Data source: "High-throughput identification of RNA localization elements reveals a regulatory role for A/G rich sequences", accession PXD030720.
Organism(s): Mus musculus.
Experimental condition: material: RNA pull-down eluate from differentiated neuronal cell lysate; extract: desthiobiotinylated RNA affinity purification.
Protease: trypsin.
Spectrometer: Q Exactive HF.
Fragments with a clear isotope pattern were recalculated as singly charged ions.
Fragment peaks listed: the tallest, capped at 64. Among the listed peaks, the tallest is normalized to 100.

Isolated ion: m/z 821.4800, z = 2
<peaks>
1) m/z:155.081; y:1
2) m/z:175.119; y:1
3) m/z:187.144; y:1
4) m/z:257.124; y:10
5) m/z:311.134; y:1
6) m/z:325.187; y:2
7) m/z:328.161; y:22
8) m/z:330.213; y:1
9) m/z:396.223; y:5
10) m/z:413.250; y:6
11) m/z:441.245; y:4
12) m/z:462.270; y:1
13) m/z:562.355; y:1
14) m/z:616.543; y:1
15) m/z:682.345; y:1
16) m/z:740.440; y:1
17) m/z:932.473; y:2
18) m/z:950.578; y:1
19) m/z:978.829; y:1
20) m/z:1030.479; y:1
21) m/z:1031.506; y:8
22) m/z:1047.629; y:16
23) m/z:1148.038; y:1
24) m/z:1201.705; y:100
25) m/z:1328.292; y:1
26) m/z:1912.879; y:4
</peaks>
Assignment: AGQAIPGPPLGPILGQR (strong, 90%)
Mods: none
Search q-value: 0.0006
Observed mass: 1640.945 Da
Order taken from the database: A1-Q3, P6-G7, P9-L10, G11-Q16
Ion assignments:
y12 1201.705
b4 328.161
y10 1047.629
b3 257.124
a5 413.250
b5 441.245
b4-17 311.134
y1 175.119
internal-PG 155.081
y7 740.440
internal-PGPPL 462.270
y9 950.578